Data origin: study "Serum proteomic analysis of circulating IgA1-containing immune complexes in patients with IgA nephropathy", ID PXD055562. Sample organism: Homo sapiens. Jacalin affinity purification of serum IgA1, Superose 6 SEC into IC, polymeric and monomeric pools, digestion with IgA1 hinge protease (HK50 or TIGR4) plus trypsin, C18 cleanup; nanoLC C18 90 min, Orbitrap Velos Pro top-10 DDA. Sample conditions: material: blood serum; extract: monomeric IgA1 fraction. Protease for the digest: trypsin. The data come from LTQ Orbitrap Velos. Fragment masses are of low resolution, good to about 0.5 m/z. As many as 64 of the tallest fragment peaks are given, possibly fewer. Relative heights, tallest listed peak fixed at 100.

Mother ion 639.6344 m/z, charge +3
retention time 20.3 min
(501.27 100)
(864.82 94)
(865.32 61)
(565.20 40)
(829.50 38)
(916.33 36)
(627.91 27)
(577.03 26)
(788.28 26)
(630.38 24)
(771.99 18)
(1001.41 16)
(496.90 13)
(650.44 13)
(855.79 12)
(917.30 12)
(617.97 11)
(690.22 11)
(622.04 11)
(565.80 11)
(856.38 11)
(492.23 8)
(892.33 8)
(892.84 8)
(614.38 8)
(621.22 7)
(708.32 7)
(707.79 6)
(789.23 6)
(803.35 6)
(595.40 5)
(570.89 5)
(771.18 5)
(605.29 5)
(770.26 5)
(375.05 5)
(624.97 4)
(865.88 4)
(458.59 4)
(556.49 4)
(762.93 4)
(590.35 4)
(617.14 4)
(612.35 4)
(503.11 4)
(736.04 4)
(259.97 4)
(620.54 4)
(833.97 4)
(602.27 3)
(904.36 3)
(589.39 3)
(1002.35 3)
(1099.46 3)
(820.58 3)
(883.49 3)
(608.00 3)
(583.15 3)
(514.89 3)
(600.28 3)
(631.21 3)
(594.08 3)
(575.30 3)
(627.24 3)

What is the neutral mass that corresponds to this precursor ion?
Evaluating 3 × (m/z − 1.00728) gives 1915.881 Da.

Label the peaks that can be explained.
{"y5": 575.30, "y6": 690.22, "y7": 803.35, "y8": 904.36, "y9": 1001.41, "y9²⁺": 501.27, "y10²⁺": 565.20, "y11²⁺": 622.04, "y12²⁺": 650.44, "y13²⁺": 707.79, "y14²⁺": 771.99, "y15²⁺": 829.50, "y16²⁺": 864.82, "y16³⁺": 577.03, "b3": 259.97, "b4": 375.05, "b5": 503.11, "b8": 788.28, "b9": 916.33, "b12²⁺": 614.38, "b14²⁺": 736.04, "b17²⁺": 892.33, "y9-H2O²⁺": 492.23, "y16-H2O²⁺": 855.79, "b8-H2O": 770.26, "b8 M+1": 789.23, "b9 M+1": 917.30, "y9 M+1": 1002.35}

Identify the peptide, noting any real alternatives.
1. GMADQDGLKPTIDKPSED, probability 0.99

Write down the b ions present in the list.
b3, b4, b5, b8, b9, b12, b14 and b17.